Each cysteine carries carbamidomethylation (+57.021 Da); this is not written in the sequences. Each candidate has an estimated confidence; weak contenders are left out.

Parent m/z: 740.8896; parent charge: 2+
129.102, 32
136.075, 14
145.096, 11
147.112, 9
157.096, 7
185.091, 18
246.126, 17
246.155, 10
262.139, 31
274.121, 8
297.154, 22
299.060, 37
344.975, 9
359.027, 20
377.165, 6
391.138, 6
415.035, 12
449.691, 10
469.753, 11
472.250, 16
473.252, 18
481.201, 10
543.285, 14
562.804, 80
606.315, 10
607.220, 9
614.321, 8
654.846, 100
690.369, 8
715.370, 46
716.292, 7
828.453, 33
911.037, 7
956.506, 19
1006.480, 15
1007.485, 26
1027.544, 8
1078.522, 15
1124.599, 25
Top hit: TAPSPAQITAAPEAR
Confidence: 99%
Could also be: none
Modifications: none
Monoisotopic mass: 1479.7682 Da
Mass error: -2.4 ppm
Cleavages seen: 12 of 14
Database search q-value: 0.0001
Taxon: Mycolicibacterium smegmatis
Observed mass: 1479.765 Da
Fragment assignments: 145.096 is a2 | 157.096 is internal PS-CO | 185.091 is internal PS | 246.155 is y2 | 297.154 is internal PAQ | 469.753 is y9-H2O^2+ | 472.250 is y4 | 543.285 is y5 | 562.804 is y11^2+ | 606.315 is y12^2+ | 614.321 is y6 | 654.846 is y13^2+ | 690.369 is y14^2+ | 715.370 is y7 | 828.453 is y8 | 956.506 is y9 | 1027.544 is y10 | 1124.599 is y11

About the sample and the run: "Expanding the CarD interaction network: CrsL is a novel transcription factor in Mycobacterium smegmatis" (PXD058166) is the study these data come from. Organism(s): Mycolicibacterium smegmatis. Sample details: material: cells; genotype: ApeB-FLAG; treatment: anhydrotetracycline induction; dose: 10 ng/mL anhydrotetracycline; time: stationary phase (24 h); medium: Middlebrook 7H9 with 0.2% glycerol and 0.05% Tween 80; extract: anti-FLAG immunoprecipitation eluate. Proteins were cut into peptides with trypsin. Acquisition details: instrument Orbitrap Fusion Lumos, fragmentation HCD.